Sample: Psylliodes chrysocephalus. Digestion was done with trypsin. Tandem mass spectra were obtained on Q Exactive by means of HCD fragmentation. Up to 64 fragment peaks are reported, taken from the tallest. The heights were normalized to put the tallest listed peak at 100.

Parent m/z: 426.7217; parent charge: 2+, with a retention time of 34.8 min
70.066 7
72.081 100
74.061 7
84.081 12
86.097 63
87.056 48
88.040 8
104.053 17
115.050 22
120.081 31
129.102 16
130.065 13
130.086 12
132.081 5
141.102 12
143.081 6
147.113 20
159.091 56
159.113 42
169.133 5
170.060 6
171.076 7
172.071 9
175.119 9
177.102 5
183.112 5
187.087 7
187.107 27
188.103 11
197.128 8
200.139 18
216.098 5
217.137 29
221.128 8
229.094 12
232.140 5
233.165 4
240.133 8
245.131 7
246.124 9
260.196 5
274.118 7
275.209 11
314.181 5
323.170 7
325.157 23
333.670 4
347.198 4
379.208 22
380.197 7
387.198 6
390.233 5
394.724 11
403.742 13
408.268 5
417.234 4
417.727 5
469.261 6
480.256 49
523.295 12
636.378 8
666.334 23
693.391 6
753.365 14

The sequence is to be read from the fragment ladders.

The neutral mass of the precursor (m/z 426.7217, 2+) is 851.429 Da.

Take water plus a proton (19.018) as the start and read the y series from the C-terminus:
y1 175.119: +156.101 = R
y2 232.140: +57.021 = G
y3 379.208: +147.068 = F
y4 480.256: +101.048 = T
y5 666.334: +186.078 = W
y6 753.365: +87.031 = S
From the final y ion to the full peptide (MH+): 99.07 = V

Answer: the peptide is VSWTFGR, with calculated mass 851.429 Da.

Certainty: high, 99%
Labelled peaks: 72.081 (V immonium); 74.061 (T immonium); 120.081 (F immonium); 159.091 (W immonium); 159.113 (a2); 175.119 (y1); 187.107 (b2); 232.140 (y2); 246.124 (int SW-CO); 274.118 (int SW); 325.157 (y5-NH3++); 333.670 (y5++); 379.208 (y3); 480.256 (y4); 666.334 (y5); 753.365 (y6)